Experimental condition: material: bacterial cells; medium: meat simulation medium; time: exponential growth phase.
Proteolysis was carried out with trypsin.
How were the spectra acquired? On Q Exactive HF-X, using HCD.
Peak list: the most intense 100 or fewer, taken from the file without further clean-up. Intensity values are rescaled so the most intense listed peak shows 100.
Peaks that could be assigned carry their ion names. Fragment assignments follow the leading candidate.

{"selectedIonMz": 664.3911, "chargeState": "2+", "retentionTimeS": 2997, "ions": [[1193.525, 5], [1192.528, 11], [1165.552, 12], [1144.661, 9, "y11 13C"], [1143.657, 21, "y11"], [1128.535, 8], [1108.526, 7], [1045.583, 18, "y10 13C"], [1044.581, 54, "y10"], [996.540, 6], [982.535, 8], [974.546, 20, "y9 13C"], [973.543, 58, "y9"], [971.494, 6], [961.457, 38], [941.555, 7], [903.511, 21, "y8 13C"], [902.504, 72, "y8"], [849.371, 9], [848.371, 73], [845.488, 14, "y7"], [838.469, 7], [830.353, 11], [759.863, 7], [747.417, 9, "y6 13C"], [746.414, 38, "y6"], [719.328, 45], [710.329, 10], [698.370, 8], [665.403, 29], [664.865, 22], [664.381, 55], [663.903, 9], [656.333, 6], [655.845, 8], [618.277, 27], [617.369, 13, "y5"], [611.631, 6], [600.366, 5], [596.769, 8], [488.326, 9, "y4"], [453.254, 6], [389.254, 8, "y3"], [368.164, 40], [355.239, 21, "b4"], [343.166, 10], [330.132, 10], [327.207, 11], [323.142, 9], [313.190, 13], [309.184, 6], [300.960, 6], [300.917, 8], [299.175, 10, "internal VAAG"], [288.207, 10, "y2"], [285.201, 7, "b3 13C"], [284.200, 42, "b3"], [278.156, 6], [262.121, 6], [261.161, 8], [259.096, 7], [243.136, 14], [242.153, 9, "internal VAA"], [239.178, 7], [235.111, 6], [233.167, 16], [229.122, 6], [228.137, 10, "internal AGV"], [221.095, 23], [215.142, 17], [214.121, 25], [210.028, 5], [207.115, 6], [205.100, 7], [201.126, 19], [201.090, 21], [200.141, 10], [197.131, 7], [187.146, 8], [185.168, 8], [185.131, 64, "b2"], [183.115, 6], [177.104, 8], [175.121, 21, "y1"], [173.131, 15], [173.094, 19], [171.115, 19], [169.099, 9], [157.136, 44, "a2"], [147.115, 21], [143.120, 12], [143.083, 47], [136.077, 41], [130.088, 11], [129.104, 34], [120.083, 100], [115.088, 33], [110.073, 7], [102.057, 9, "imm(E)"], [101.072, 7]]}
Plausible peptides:
1. AIVAAGVEEVTIR (very high, 99%)
Formula: C58H102N16O19
Precursor mass error: +12.7 ppm
Cleavages seen: 11 of 12
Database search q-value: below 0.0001
Precursor neutral mass: 1326.768 Da